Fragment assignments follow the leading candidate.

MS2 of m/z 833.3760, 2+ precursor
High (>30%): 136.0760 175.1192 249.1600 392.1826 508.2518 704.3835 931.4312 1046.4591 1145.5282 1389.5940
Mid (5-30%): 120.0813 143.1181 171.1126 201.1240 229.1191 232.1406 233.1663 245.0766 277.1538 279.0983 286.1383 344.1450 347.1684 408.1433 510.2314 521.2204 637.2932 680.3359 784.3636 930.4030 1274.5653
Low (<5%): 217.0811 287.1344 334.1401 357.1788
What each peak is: 175.1192 (y1); 508.2518 (y4); 637.2932 (y5); 784.3636 (y6); 931.4312 (y7); 1046.4591 (y8); 1145.5282 (y9); 1274.5653 (y10); 1389.5940 (y11); 277.1538 (b2); 392.1826 (b3); 521.2204 (b4); 287.1344 (y2-NH3); 249.1600 (a2); 201.1240 (int. EV-CO); 217.0811 (int. DE-CO); 229.1191 (int. EV); 245.0766 (int. DE); 279.0983 (int. YD); 334.1401 (int. FEG); 344.1450 (int. DEV); 408.1433 (int. YDE); 120.0813 (imm(F)); 136.0760 (imm(Y))
Call: LYDEVDFFEGFER
Match probability: 99%
Runners-up: nothing close
Elemental formula: C78H104N16O25 | Calculated monoisotopic mass: 1664.7359 Da | Bonds covered: 9 of 12 | Source protein: Calcium-transporting ATPase (LMXM_07_0630, E9AL76) | Position in protein: 932-944 | Observed mass: 1664.737 Da | Order taken from the database: L1-Y2, G10-E12

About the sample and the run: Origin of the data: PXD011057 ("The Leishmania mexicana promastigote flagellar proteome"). The sample was obtained from Leishmania mexicana MHOM/GT/2001/U1103. Calcium shock and shearing, sucrose gradient centrifugation, 1% octylglucoside soluble/insoluble split; SDS-PAGE lanes cut into eight gel slices, TCEP/iodoacetamide, PNGase F deglycosylation, trypsin digestion, C18 desalting; Ultimate 3000 RSLCnano coupled to Q Exactive Orbitrap. Experimental condition: run type: fraction series; time: promastigote stage; material: deflagellated cell bodies; extract: detergent-soluble (1% octylglucoside supernatant); fraction: gel slice 3. Protease: trypsin. MS/MS acquired on Q Exactive.